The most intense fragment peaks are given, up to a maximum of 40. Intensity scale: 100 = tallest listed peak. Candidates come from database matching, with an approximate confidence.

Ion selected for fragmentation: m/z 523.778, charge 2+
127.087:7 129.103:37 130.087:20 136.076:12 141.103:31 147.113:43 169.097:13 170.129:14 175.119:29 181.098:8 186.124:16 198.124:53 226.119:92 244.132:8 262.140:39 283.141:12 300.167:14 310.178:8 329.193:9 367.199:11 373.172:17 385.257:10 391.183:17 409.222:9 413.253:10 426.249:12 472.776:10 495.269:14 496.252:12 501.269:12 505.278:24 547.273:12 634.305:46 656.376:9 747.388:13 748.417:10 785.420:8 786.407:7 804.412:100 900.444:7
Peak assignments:
- 147.113: y1 +K
- 262.140: y2 +D
- 391.183: y3 +E
- 547.273: y5 +GV
- 634.305: y6 +S
- 747.388: y7 +I
- 804.412: y8 +G
- 495.269: y9(2+) +K(cam)
- 300.167: b3 +GK(cam)G
- 413.253: b4 +I
- 656.376: b7 +SGV
- 785.420: b8 +E
- 900.444: b9 +D
- 129.103: y1-H2O
- 130.087: y1-NH3
- 244.132: y2-H2O
- 373.172: y3-H2O
- 786.407: y8-H2O
- 226.119: b2-NH3
- 283.141: b3-NH3
- 385.257: a4
Peptide call: GK(cam)GISGVEDK [65%] / (cam)-GKGISGVEDK [5%]
The site of the modification is ambiguous.
Neutral mass: 1045.541 Da

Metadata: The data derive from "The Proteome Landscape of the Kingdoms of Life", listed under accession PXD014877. Proteolysis was carried out with trypsin. These are HCD spectra acquired on Q Exactive.